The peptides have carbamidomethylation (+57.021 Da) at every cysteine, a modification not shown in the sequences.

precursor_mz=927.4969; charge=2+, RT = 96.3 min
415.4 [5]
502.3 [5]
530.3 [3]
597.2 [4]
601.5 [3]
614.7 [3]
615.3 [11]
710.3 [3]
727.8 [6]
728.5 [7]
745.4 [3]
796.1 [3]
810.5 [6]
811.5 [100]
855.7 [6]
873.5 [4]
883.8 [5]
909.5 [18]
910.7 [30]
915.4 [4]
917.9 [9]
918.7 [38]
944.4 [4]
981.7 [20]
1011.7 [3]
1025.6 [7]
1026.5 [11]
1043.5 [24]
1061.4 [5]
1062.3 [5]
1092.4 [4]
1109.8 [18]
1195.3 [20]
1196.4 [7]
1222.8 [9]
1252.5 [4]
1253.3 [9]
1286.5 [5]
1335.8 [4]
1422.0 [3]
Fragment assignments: 811.5 (y7); 918.7 (precursor-H2O++); 910.7 (y8); 1043.5 (b10); 981.7 (y9); 1109.8 (y10); 615.3 (b6-NH3); 1026.5 (b10-NH3); 1222.8 (y11); 1025.6 (b10-H2O); 728.5 (b7-NH3); 855.7 (b8-H2O); 415.4 (y3); 502.3 (b5-NH3); 1335.8 (y12); 873.5 (b8); 530.3 (y4); 745.4 (b7); 1422.0 (b14-H2O); 601.5 (y5)
Best candidate: QGFGELLQAVPLADSFR[+6.0201], firm
Modifications: a heavy SILAC label on R17
Elemental formula: C78[13C]6H130N22O25
Calculated monoisotopic mass: 1852.9779 Da
Explained intensity: 71%
Organism: Mus musculus
Precursor neutral mass: 1852.979 Da

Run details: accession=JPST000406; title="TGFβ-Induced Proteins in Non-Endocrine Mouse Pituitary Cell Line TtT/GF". The sample was obtained from Mus musculus. Protease for the digest: trypsin. MS used: LTQ Orbitrap. Fragments were measured at unit resolution, so match them within 0.5 m/z.